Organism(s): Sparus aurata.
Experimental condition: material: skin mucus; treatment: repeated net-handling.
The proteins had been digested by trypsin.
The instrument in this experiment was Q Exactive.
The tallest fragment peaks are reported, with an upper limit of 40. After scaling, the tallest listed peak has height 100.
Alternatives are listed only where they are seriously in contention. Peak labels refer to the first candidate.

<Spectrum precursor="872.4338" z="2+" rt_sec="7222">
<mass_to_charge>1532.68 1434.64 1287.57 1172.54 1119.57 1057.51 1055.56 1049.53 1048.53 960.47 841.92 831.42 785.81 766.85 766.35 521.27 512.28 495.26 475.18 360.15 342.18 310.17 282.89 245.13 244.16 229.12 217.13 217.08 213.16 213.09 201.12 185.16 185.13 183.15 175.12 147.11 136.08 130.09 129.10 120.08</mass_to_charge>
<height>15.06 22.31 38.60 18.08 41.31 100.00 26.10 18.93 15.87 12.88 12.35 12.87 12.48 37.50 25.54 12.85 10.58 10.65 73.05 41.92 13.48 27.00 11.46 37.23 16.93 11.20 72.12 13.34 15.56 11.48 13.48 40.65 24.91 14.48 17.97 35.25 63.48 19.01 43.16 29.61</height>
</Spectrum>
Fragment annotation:
* 147.11 = y_1 +K
* 310.17 = y_2 +Y
* 831.42 = y_7
* 960.47 = y_8 +E
* 1057.51 = y_9 +P
* 1172.54 = y_10 +D
* 1287.57 = y_11 +D
* 1434.64 = y_12 +F
* 766.35 = y_13(2+) +P
* 213.16 = b_2 +LV
* 129.10 = y_1-H2O
* 130.09 = y_1-NH3
* 185.16 = a_2
* 213.09 = internal DP
* 217.08 = internal ES
* 217.13 = internal PF-CO
* 245.13 = internal PF
* 360.15 = internal PFD
* 475.18 = internal PFDD
* 120.08 = Imm-F
* 136.08 = Imm-Y
* 766.85 = y_13(2+) isotope
Possible sequences: {"LVPFDDPESTYGLYK": "very likely"}
Modifications: none | Calculated monoisotopic mass: 1742.8403 Da | Precursor error: +7.3 ppm | Protein: 6-phosphogluconolactonase (PGLS, A0A671XR35) | Position in protein: 74-88 | Neutral mass: 1742.853 Da | Stretches of unproven order: L1-V2, S9-L13